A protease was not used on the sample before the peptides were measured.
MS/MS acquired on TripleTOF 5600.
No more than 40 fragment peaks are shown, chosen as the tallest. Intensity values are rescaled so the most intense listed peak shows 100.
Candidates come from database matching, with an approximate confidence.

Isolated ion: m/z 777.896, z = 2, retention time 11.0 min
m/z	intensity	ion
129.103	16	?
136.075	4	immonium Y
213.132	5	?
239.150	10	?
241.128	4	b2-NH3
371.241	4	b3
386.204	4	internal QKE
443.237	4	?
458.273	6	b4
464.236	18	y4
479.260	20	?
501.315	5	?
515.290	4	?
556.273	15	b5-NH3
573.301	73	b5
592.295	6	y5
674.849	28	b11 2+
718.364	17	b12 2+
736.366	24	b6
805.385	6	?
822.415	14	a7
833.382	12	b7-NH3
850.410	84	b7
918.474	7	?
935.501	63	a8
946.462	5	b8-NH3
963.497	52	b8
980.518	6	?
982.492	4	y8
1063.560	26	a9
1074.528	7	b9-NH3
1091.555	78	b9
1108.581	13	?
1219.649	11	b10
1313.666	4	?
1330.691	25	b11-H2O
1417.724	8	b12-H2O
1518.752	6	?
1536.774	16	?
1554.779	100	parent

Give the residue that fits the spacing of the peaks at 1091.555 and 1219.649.
Spacing 128.094 -> lysine (K), residue mass 128.095.

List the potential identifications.
1. RTLSDYNIQKEST, probability 0.99

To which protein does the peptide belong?
Ubiquitin-ribosomal protein eL40 fusion protein (UBA52, P62987), residues 54 to 66 (not unique: other genes encoding it, 3).